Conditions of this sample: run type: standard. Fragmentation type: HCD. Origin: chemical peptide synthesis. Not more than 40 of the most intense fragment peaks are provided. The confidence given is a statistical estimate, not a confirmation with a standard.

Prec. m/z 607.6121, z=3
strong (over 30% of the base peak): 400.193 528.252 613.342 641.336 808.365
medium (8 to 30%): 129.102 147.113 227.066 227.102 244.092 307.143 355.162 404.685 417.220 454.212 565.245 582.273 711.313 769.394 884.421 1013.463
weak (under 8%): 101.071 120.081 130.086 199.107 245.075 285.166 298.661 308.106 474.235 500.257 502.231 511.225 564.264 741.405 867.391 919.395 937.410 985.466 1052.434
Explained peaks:
147.113	y1
307.143	y2
454.212	y3
582.273	y4
711.313	y5
808.365	y6
404.685	y6(2+)
937.410	y7
1052.434	y8
285.166	b2
400.193	b3
528.252	b4
641.336	b5
769.394	b6
884.421	b7
1013.463	b8
129.102	y1-H2O
130.086	y1-NH3
564.264	y4-H2O
565.245	y4-NH3
919.395	y7-H2O
511.225	b4-NH3
867.391	b7-NH3
500.257	a4
613.342	a5
985.466	a8
199.107	internal EP-CO
227.066	internal DE-H2O
227.102	internal EP
244.092	internal QD
245.075	internal DE
308.106	internal FC(+57.02)
355.162	internal PEQ
502.231	internal PEQF
101.071	imm. Q
120.081	imm. F
Candidate peptides:
1. RQDQIQDEPEQFC(+57.02)K (confidence 99%)
Modified residues: carbamidomethylation on C13; Error: -0.8 ppm